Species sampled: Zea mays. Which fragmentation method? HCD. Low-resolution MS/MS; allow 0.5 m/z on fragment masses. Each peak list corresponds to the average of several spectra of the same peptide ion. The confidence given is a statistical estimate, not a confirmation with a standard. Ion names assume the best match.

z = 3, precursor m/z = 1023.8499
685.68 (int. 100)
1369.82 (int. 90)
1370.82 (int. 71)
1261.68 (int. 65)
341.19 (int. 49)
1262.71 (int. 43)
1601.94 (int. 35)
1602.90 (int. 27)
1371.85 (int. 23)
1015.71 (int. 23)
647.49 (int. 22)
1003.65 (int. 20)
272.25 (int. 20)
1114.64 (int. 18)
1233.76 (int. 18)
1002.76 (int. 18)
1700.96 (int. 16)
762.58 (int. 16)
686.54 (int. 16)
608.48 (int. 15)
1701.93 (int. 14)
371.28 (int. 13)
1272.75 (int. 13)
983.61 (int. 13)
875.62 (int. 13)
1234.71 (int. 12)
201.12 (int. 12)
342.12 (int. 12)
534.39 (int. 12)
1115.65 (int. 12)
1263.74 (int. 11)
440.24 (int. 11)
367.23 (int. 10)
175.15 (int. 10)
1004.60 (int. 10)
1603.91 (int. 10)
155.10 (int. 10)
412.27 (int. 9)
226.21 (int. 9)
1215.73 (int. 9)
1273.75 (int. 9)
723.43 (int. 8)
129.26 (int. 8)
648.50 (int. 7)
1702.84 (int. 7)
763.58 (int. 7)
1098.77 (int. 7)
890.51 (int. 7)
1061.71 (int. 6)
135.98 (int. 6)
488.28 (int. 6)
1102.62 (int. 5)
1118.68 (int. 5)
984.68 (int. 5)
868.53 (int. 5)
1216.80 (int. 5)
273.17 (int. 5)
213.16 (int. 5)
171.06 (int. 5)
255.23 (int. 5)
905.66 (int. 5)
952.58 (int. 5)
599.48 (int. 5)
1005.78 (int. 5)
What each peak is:
- y_1, 175.15
- y_2, 272.25
- y_4, 534.39
- y_5, 647.49
- y_6, 762.58
- y_7, 875.62
- y_8, 1003.65
- y_9, 1118.68
- y_10, 1215.73
- y_10 2+, 608.48
- y_11, 1272.75
- y_12, 1369.82
- y_12 2+, 685.68
- b_2, 201.12
- b_6, 599.48
- b_8, 868.53
- b_9, 983.61
- b_10, 1114.64
- b_11, 1261.68
- b_15, 1601.94
- b_16, 1700.96
- y_2-NH3, 255.23
- b_17-H2O 2+, 890.51
- a_11, 1233.76
- b_4 or y_3, 371.28
- y_5 isotope, 648.50
- y_6 isotope, 763.58
- b_9 isotope, 984.68
- y_8 isotope, 1004.60
- b_10 isotope, 1115.65
- y_10 isotope, 1216.80
- b_11 isotope, 1262.71
- y_11 isotope, 1273.75
- y_12 isotope, 1370.82
- b_15 isotope, 1602.90
- b_16 isotope, 1701.93
Top hit: AEVAEVLRDMFPGADVPGPDQIDIYVPR
Certainty: firm, 99%
Could also be: nothing close
PTMs: none
Bonds covered: 18 of 27